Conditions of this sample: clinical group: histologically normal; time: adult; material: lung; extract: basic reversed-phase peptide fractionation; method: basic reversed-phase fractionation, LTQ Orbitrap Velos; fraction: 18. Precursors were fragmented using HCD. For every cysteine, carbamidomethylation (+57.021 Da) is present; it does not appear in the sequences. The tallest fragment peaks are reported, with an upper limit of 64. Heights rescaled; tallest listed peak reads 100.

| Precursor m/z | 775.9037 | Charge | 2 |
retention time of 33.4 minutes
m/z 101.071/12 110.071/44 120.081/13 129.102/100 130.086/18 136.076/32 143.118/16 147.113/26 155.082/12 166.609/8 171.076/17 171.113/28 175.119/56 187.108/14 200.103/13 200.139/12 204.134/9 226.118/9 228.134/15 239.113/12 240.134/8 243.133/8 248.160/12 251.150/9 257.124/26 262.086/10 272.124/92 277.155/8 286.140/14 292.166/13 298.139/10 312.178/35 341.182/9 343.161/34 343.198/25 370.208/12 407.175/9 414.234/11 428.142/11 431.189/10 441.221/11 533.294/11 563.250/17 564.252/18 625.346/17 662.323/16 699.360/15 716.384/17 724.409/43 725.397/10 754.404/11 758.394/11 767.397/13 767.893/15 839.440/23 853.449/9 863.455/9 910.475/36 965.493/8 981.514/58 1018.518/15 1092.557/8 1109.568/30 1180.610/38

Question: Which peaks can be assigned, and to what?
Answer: 175.119 y1, 312.178 y2, 441.221 y3, 625.346 y5, 724.409 y6, 839.440 y7, 910.475 y8, 981.514 y9, 1109.568 y10, 1180.610 y11, 272.124 b3, 129.102 a2, 143.118 int(VA-CO), 171.113 int(VA), 200.103 int(AQ), 243.133 int(IE), 286.140 int(DVA), 343.161 int(GDVA), 370.208 int(VAQA), 101.071 immonium Q, 110.071 immonium H

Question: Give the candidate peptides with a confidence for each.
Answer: VGDVAQAADVAIEHR
How sure: secure